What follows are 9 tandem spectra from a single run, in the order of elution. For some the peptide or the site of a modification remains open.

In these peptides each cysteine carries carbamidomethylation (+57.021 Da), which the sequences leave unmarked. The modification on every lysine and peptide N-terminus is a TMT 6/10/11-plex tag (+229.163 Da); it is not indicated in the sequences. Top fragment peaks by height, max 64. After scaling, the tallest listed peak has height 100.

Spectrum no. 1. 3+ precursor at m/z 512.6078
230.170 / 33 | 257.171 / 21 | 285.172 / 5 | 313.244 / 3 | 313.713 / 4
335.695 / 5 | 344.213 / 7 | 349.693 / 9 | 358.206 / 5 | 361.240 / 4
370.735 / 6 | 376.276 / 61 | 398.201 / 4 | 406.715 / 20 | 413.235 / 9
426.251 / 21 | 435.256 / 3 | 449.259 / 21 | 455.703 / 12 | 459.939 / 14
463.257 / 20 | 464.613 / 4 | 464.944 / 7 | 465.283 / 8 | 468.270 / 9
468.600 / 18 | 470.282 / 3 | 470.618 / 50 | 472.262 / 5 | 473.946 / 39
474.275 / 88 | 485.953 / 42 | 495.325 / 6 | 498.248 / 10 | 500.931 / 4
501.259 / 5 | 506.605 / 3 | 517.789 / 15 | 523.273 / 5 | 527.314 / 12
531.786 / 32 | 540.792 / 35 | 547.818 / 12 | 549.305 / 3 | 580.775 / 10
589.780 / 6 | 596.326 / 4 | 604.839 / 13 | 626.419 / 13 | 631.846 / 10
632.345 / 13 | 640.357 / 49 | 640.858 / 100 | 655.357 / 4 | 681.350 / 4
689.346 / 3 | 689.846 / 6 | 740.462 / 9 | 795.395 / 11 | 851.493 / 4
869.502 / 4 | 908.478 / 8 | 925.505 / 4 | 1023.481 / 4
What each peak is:
m/z 376.276: y(1)
m/z 257.171: y(2)^2
m/z 626.419: y(3)
m/z 313.713: y(3)^2
m/z 740.462: y(4)
m/z 370.735: y(4)^2
m/z 869.502: y(5)
m/z 435.256: y(5)^2
m/z 344.213: b(1)
m/z 455.703: b(5)^2
m/z 1023.481: b(6)
m/z 580.775: b(7)^2
m/z 495.325: y(2)-18
m/z 851.493: y(5)-18
m/z 426.251: y(5)-18^2
m/z 547.818: y(7)-98^2
m/z 413.235: b(2)-98
m/z 285.172: b(3)-98^2
m/z 349.693: b(4)-98^2
m/z 406.715: b(5)-98^2
m/z 925.505: b(6)-98
m/z 463.257: b(6)-98^2
m/z 531.786: b(7)-98^2
m/z 506.605: parent-18^3
m/z 230.170: whole tag
Call: NS[Phospho]RENIHK (99%)
Precursor error: -0.5 ppm | Explained intensity: 34% | Cleavages seen: 6 of 7 | From protein: Protein phosphatase 1 regulatory subunit 21 N-terminal domain-containing protein (PF3D7_0406700, C0H492)

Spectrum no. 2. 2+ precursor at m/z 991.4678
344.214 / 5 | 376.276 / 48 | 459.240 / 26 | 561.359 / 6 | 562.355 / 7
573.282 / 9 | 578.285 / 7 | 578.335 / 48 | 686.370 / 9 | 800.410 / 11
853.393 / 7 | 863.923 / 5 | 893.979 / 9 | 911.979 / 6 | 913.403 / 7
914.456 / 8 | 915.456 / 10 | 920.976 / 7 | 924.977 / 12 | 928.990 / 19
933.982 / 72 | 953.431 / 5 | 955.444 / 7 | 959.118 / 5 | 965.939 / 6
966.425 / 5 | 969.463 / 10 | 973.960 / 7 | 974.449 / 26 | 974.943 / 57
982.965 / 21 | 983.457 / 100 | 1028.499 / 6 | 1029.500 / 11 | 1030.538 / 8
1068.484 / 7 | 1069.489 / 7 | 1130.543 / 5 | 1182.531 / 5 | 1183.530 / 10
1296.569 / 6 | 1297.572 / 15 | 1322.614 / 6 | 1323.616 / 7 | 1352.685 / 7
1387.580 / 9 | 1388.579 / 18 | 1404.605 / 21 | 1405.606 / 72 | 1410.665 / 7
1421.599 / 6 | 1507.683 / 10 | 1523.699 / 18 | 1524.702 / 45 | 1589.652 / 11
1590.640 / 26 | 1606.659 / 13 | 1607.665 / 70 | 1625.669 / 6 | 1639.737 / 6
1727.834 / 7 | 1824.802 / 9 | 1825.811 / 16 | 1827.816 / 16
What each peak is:
m/z 376.276: y(1)
m/z 578.335: y(3)
m/z 853.393: y(5)
m/z 1068.484: y(7)
m/z 1182.531: y(8)
m/z 1296.569: y(9)
m/z 1523.699: y(11)
m/z 344.214: b(1)
m/z 459.240: b(2)
m/z 573.282: b(3)
m/z 686.370: b(4)
m/z 800.410: b(5)
m/z 914.456: b(6)
m/z 1028.499: b(7)
m/z 1404.605: b(10)
m/z 1606.659: b(12)
m/z 1387.580: b(10)-17
m/z 982.965: parent-17^2
m/z 1069.489: y(7) M+1
Call: NDNLNNNTCDSDK (99%)
Precursor error: -0.1 ppm | Explained intensity: 27% | Cleavages seen: 10 of 12 | From protein: Splicing factor 1 (PF3D7_1321700, Q8IE99)

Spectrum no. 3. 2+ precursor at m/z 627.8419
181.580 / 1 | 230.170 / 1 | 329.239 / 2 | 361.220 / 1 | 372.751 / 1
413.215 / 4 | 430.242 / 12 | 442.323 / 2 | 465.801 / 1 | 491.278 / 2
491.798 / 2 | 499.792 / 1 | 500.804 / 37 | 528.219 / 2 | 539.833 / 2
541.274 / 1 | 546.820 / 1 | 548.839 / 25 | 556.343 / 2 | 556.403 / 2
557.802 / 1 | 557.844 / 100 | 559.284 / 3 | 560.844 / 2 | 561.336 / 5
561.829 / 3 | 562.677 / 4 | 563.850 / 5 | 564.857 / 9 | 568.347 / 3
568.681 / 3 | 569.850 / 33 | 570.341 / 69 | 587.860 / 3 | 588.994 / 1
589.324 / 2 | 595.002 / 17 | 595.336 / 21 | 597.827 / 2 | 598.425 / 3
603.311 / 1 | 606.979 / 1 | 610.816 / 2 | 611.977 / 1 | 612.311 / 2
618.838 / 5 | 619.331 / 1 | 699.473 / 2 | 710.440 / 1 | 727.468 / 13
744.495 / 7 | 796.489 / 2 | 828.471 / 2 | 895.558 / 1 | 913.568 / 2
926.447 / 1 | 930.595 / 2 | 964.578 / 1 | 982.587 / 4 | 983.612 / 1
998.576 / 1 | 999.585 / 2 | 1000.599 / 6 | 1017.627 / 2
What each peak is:
m/z 528.219: y(4)
m/z 926.447: y(7)
m/z 329.239: b(1)
m/z 442.323: b(2)
m/z 598.425: b(3)
m/z 727.468: b(4)
m/z 913.568: b(6)
m/z 430.242: y(4)-98
m/z 559.284: y(5)-98
m/z 828.471: y(7)-98
m/z 710.440: b(4)-17
m/z 796.489: b(5)-18
m/z 895.558: b(6)-18
m/z 982.587: b(7)-98
m/z 491.798: b(7)-98^2
m/z 699.473: a(4)
m/z 618.838: parent-18^2
m/z 619.331: parent-17^2
m/z 230.170: whole tag
Call: VIRESVS[Phospho]R (55%); or VIRES[Phospho]VSR (30%)
From protein: Serine/arginine-rich splicing factor 1 (PF3D7_0517300, Q8I3T5)

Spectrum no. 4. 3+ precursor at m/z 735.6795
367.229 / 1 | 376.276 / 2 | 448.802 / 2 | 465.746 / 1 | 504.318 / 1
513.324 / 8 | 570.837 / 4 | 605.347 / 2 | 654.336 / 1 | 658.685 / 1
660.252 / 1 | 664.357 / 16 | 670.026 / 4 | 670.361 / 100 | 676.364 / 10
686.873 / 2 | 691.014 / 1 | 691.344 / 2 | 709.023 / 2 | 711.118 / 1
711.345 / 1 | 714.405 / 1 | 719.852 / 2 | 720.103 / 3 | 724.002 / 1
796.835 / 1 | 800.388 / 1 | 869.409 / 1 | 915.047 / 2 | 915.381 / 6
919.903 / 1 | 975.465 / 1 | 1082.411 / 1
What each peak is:
m/z 376.276: y(1)
m/z 448.802: y(3)^2
m/z 513.324: y(4)^2
m/z 570.837: y(5)^2
m/z 654.336: y(6)^2
m/z 919.903: y(10)^2
m/z 367.229: b(1)
m/z 915.381: b(10)^2
m/z 504.318: y(4)-18^2
m/z 605.347: y(6)-98^2
m/z 800.388: b(5)-98
m/z 1082.411: b(7)-98
Call: HS[Phospho]YNSS[Phospho]DEYKK (55%); or HSYNS[Phospho]S[Phospho]DEYKK (40%)
From protein: Cyclin-dependent kinase 2 homolog (PF3D7_0417800, Q8I1Q9)

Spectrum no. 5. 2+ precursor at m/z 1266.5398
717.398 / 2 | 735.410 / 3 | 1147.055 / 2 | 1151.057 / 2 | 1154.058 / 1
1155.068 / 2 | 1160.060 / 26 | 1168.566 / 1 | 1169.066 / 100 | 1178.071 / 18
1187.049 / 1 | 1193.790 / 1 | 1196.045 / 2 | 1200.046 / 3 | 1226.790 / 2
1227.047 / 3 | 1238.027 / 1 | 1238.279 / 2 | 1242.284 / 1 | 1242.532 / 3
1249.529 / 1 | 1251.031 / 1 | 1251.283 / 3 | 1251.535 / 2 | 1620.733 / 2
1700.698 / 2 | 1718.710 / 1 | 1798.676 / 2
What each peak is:
m/z 735.410: y(4)
m/z 717.398: y(4)-18
m/z 1249.529: y(8)-98
m/z 1168.566: b(8)-17
Call: RYSNSANYS[Phospho]S[Phospho]YDEETK (30%); or something else (70%)

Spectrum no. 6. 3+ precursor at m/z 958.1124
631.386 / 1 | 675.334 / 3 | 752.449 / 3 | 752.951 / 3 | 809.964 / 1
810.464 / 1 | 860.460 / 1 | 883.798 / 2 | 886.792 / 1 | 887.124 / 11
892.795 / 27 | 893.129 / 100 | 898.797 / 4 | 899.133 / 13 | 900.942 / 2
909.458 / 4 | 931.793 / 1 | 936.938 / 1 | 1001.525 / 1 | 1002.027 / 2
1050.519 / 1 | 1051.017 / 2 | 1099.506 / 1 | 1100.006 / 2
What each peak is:
m/z 631.386: y(6)^2
m/z 752.449: y(8)^2
m/z 809.964: y(9)^2
m/z 1099.506: y(13)^2
m/z 675.334: b(4)
m/z 1050.519: y(13)-98^2
m/z 752.951: y(8)^2 M+1
m/z 810.464: y(9)^2 M+1
m/z 1051.017: y(13)-98^2 M+1
m/z 1100.006: y(13)^2 M+1
Call: AVCDMNS[Phospho]S[Phospho]DIEERNEKK (90%)
Precursor error: +0.0 ppm | Explained intensity: 10% | Cleavages seen: 4 of 16 | From protein: CCR4-NOT transcription complex subunit 4, putative (PF3D7_1235300, Q8I569)

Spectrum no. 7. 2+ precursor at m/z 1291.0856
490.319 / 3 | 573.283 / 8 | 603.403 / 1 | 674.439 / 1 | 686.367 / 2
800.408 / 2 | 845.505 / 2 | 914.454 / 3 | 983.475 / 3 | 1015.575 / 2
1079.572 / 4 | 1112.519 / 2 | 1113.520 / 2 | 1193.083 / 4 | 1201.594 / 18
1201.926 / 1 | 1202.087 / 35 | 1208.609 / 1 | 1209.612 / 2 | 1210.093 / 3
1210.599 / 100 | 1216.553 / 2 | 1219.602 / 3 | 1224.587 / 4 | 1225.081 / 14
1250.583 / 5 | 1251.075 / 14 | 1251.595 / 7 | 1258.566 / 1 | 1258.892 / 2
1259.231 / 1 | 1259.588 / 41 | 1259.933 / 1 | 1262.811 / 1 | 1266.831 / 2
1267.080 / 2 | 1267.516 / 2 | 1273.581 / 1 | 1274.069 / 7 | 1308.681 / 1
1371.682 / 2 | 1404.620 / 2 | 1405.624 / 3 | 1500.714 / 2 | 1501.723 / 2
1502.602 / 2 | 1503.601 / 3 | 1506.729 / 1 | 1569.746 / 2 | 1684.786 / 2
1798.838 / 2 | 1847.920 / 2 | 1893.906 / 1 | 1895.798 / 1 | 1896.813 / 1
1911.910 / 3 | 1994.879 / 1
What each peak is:
m/z 490.319: y(2)
m/z 603.403: y(3)
m/z 674.439: y(4)
m/z 845.505: y(6)
m/z 1079.572: y(8)
m/z 1208.609: y(9)
m/z 1371.682: y(10)
m/z 1500.714: y(11)
m/z 1895.798: y(14)
m/z 573.283: b(3)
m/z 686.367: b(4)
m/z 800.408: b(5)
m/z 914.454: b(6)
m/z 1502.602: b(10)
m/z 1015.575: y(8)-64
m/z 1569.746: y(12)-98
m/z 983.475: b(7)-98
m/z 1112.519: b(8)-98
m/z 1404.620: b(10)-98
m/z 1113.520: b(8)-98 M+1
m/z 1209.612: y(9) M+1
m/z 1405.624: b(10)-98 M+1
m/z 1501.723: y(11) M+1
m/z 1896.813: y(14) M+1
Call: NNDINNS[Phospho]EYESM[Oxidation]GNAINK (90%)
Precursor error: -0.1 ppm | Explained intensity: 17% | Cleavages seen: 12 of 17 | From protein: Uncharacterized protein (PF3D7_1457900, Q8IKQ1)

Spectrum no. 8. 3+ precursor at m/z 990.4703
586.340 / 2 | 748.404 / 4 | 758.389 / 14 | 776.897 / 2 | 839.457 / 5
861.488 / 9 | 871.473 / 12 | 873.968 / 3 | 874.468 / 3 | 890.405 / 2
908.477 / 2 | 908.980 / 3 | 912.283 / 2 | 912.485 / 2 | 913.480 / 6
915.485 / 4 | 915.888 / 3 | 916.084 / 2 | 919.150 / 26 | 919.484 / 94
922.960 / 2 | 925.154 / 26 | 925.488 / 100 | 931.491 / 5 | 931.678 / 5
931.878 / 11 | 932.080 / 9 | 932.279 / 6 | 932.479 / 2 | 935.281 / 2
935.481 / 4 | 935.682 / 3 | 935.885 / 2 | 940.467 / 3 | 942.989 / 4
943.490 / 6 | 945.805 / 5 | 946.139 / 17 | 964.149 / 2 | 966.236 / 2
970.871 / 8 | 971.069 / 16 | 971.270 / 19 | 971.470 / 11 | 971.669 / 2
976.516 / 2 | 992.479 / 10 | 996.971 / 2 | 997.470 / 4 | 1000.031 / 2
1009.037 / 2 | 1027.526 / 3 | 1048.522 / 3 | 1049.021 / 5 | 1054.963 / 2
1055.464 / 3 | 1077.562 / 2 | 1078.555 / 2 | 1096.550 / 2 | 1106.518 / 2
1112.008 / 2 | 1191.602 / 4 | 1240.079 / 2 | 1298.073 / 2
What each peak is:
m/z 748.404: y(4)
m/z 861.488: y(5)
m/z 976.516: y(6)
m/z 1077.562: y(7)
m/z 1191.602: y(8)
m/z 839.457: y(10)^2
m/z 922.960: y(11)^2
m/z 1106.518: y(14)^2
m/z 586.340: b(3)
m/z 758.389: b(5)
m/z 871.473: b(6)
m/z 1054.963: b(14)^2
m/z 873.968: y(11)-98^2
m/z 1240.079: y(17)-18^2
m/z 1027.526: b(8)-98
m/z 874.468: y(11)-98^2 M+1
m/z 1055.464: b(14)^2 M+1
Call: ENIGDISS[Phospho]S[Phospho]KENTDINEEK (55%); or ENIGDIS[Phospho]SS[Phospho]KENTDINEEK (35%)
From protein: Prefoldin subunit 5, putative (PF3D7_1128100, Q8II82)

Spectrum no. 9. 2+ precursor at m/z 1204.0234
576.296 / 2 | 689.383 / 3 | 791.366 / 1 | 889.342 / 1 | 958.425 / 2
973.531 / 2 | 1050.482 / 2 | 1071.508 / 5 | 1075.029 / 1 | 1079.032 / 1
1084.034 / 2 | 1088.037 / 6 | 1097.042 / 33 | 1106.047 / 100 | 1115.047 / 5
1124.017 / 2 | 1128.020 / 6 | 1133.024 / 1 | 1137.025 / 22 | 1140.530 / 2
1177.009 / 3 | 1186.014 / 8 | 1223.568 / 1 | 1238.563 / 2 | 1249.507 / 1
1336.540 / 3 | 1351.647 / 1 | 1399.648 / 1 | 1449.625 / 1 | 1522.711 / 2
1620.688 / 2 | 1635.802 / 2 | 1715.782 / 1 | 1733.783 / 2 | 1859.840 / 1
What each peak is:
m/z 889.342: y(8)
m/z 1249.507: y(12)
m/z 1336.540: y(13)
m/z 1449.625: y(14)
m/z 1620.688: y(16)
m/z 1733.783: y(17)
m/z 958.425: b(6)
m/z 1071.508: b(7)
m/z 791.366: y(8)-98
m/z 1050.482: y(11)-98
m/z 1238.563: y(13)-98
m/z 1351.647: y(14)-98
m/z 1522.711: y(16)-98
m/z 1635.802: y(17)-98
m/z 576.296: b(3)-98
m/z 689.383: b(4)-98
m/z 973.531: b(7)-98
m/z 1140.530: b(8)-18
m/z 1399.648: b(11)-18
m/z 1715.782: b(14)-98
m/z 1859.840: b(16)-98
Call: NYS[Phospho]LGNLSTGTTS[Phospho]QGSTSSR (60%); or NYS[Phospho]LGNLSTGTTSQGS[Phospho]TSSR (15%); or something else (25%)

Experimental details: The sample derives from Plasmodium falciparum 3D7. Experimental condition: strain: 3D7 DiCre PP7-HA:loxP; material: schizonts (saponin-lysed parasite pellet); medium: RPMI 1640 with Albumax II in human erythrocytes; extract: SMOAC phosphopeptide enrichment, basic reversed-phase fractionation; tmt channels: vehicle (DMSO) vs rapamycin-induced PP7 disruption, 5 each; fraction: fraction 4. Proteolytic enzyme: trypsin. Acquired on Orbitrap Eclipse with CID.